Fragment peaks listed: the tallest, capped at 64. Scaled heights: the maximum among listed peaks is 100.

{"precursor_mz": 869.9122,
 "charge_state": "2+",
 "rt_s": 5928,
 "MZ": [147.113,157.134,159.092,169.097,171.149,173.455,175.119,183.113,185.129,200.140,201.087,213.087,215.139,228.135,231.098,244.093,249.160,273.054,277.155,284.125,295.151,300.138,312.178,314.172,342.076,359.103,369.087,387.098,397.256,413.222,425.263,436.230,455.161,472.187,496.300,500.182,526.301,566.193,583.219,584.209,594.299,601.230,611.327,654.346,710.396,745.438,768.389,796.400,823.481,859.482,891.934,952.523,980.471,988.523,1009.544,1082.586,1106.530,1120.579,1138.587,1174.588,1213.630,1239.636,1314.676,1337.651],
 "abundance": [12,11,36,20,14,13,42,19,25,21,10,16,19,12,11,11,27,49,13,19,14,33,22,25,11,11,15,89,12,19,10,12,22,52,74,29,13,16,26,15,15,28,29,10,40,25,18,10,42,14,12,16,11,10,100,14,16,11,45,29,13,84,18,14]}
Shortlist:
1. C(pyrocam)ENITEGEIVDAIHR [moderate]
Measured neutral mass: 1737.810 Da
What each peak is: 175.119 y_1+, 312.178 y_2+, 425.263 y_3+, 496.300 y_4+, 611.327 y_5+, 710.396 y_6+, 823.481 y_7+, 952.523 y_8+, 1009.544 y_9+, 1138.587 y_10+, 1239.636 y_11+, 273.054 b_2+, 387.098 b_3+, 500.182 b_4+, 601.230 b_5+, 295.151 y_2-NH3+, 594.299 y_5-NH3+, 1120.579 y_10-H2O+, 369.087 b_3-H2O+, 583.219 b_5-H2O+, 584.209 b_5-NH3+, 359.103 a_3+, 472.187 a_4+, 157.134 int AI-CO, 185.129 int AI, 200.140 int NI-CO, 213.087 int TE-H2O, 215.139 int IT, 228.135 int NI, 231.098 int TE, 244.093 int EN

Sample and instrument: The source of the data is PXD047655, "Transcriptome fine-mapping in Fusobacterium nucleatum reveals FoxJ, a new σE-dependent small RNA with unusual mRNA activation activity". Sample from Fusobacterium nucleatum subsp. nucleatum ATCC 23726. Gel band excision with in-gel trypsin digestion, or reduction/alkylation, acetone precipitation, Lys-C/trypsin digestion of total protein; nanoLC-MS/MS on Orbitrap Fusion ETD with EASY-nLC 1000; MaxQuant label-free quantification. Recorded for this sample: strain: ATCC 23726; material: cells; genome: NZ_CP028109.1. Digest: trypsin. Setup: Orbitrap Fusion, HCD.